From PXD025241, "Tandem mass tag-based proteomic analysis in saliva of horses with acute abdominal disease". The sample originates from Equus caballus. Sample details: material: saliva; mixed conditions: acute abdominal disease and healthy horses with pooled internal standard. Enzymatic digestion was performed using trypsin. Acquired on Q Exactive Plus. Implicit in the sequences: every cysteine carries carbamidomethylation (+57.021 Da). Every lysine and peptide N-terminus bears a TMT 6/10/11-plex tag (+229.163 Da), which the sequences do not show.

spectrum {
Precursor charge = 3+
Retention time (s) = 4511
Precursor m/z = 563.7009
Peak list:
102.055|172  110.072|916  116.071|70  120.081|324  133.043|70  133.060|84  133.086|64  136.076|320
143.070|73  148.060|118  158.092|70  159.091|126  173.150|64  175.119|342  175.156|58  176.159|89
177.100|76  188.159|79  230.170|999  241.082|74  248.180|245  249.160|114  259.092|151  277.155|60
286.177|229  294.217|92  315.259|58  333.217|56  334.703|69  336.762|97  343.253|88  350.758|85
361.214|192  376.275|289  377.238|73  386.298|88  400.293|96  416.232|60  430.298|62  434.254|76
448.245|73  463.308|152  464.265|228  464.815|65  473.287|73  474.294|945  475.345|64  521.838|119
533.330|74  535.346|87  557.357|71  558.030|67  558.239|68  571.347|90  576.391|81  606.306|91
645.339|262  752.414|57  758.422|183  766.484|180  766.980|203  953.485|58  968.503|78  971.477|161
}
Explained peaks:
mz,ion
376.275,y1
463.308,y2
576.391,y3
294.217,b1++
350.758,b2++
400.293,b3++
464.815,b4++
521.838,b5++
557.357,b6++
558.030,prec-NH3+++
102.055,imm. E
230.170,tag ion
Suggested sequence: KLVENALSK (90%)
Chemical formula: C68[13C]12H140N15[15N]3O20 | Calculated monoisotopic mass: 1688.0805 Da | Precursor mass error: +0.2 ppm | Share of listed intensity explained: 23% | Peptide ends: one end was not made by the enzyme